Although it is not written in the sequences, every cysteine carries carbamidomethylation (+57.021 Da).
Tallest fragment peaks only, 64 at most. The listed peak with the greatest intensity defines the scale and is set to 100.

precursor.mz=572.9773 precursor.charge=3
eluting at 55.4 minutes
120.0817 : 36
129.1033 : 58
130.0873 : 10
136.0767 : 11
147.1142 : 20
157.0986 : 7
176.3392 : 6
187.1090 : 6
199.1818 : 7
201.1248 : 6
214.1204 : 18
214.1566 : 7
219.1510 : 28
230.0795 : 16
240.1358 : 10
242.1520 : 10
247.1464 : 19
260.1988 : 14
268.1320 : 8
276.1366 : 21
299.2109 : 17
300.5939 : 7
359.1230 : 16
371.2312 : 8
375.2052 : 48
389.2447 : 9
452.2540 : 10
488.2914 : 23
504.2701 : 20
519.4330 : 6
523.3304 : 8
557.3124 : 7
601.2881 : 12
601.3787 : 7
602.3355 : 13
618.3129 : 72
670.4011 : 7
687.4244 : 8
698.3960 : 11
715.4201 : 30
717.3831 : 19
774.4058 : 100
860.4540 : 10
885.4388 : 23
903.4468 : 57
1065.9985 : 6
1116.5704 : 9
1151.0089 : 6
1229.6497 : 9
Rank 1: VFQLLGGVEGVNDELK 0.99
PTMs: none | Molecular formula: C77H125N19O25 | Precursor error: +0.4 ppm | Matched intensity: 83% | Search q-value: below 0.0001 | Source protein: Protein PTCD3 homolog, mitochondrial-like (LOC113508484, A0A7E5X4M0) | Order taken from the database: V1-F2
Ions assigned:
* 774.41 = y7
* 618.31 = y5
* 129.10 = y1-H2O
* 903.45 = y8
* 375.21 = b3
* 120.08 = immonium F
* 715.42 = b7
* 219.15 = a2
* 885.44 = y8-H2O
* 488.29 = b4
* 276.14 = internal FQ
* 147.11 = y1
* 504.27 = y4
* 717.38 = y6
* 247.15 = b2
* 214.12 = internal VN
* 359.12 = internal NDE
* 230.08 = internal ND
* 260.20 = y2
* 601.29 = y5-NH3
* 698.40 = b7-NH3
* 130.09 = y1-NH3
* 242.15 = internal QL
* 1116.57 = y11
* 389.24 = y3
* 1229.65 = y12
* 371.23 = y3-H2O
* 687.42 = a7
* 601.38 = b5
* 157.10 = internal GV
* 214.16 = internal QL-CO

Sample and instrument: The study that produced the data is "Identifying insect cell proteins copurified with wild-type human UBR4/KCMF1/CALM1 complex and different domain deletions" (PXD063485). Species of origin: Trichoplusia ni. Experimental condition: strain: High Five cells; material: purified recombinant human UBR4/KCMF1/CALM1 complex with copurified insect proteins; extract: HisTrap affinity and size-exclusion purification. Proteolysis: trypsin. These are HCD spectra acquired on Orbitrap Exploris 480.